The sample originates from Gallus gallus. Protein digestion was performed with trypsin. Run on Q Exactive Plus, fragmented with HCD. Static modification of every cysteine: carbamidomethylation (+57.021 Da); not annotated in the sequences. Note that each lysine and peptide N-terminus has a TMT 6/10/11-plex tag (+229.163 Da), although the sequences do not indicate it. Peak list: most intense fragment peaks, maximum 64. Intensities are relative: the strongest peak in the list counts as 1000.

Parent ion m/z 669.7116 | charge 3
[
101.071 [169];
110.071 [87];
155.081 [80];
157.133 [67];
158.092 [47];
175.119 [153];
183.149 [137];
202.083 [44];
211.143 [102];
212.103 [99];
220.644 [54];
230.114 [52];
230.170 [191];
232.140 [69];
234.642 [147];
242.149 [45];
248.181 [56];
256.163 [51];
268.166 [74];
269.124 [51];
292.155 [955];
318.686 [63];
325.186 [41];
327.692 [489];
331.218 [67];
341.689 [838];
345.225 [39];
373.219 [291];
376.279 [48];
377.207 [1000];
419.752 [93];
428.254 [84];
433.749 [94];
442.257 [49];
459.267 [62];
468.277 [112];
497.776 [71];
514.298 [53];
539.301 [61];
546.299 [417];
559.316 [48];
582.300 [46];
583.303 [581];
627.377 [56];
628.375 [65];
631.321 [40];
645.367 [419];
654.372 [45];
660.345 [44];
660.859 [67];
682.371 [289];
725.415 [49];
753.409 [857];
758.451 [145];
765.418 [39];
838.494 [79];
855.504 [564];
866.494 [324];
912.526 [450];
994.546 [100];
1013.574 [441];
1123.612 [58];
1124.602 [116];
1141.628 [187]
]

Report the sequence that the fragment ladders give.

The precursor m/z of 669.7116 at charge 3+ translates to a neutral mass of 2006.113 Da.

The y ladder begins at 19.018 (water plus a proton) and is read from the C-terminus:
y1 175.119: +156.101 = R
y2 232.140: +57.021 = G
y3 345.225: +113.085 = L/I
y4 459.267: +114.042 = N
y5 546.299: +87.032 = S
y6 645.367: +99.068 = V
y7 758.451: +113.084 = L/I
y8 855.504: +97.053 = P
y9 912.526: +57.022 = G
y10 1013.574: +101.048 = T
y11 1141.628: +128.054 = Q
The gap from the last y ion to the whole peptide (MH+) is 865.49, which corresponds to a gap (residues unknown)

Reading the b ions from the N-terminus, with a proton (1.007) as the start:
b1 331.218: +330.211 = T with the terminal +229.16
b2 468.277: +137.059 = H
b3 583.303: +115.026 = D
b4 682.371: +99.068 = V
b5 753.409: +71.038 = A
b6 866.494: +113.085 = L/I
b7 994.546: +128.052 = Q

Peptide matched to the spectrum: THDVAIQTGPLVSNLGR, computed mass 2006.111 Da. Caveat: nothing in these steps tells L from I.

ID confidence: very high
Ion assignments: 101.07 -> imm(Q); 110.07 -> imm(H); 155.08 -> internal GP; 158.09 -> y1-NH3; 175.12 -> y1; 183.15 -> internal PL-CO; 202.08 -> internal SN; 211.14 -> internal PL; 212.10 -> internal QT-H2O; 230.11 -> internal QT; 230.17 -> cleaved tag; 232.14 -> y2; 234.64 -> b2++; 242.15 -> internal IQ; 268.17 -> internal GPL; 292.16 -> b3++; 331.22 -> b1; 341.69 -> b4++; 345.23 -> y3; 377.21 -> b5++; 428.25 -> y8++; 433.75 -> b6++; 459.27 -> y4; 468.28 -> b2; 497.78 -> b7++; 539.30 -> b8-H2O++; 546.30 -> y5; 583.30 -> b3; 645.37 -> y6; 654.37 -> y13-H2O++; 682.37 -> b4; 725.42 -> a5; 753.41 -> b5; 758.45 -> y7; 838.49 -> a6; 855.50 -> y8; 866.49 -> b6; 912.53 -> y9; 994.55 -> b7; 1013.57 -> y10; 1123.61 -> y11-H2O; 1124.60 -> y11-NH3; 1141.63 -> y11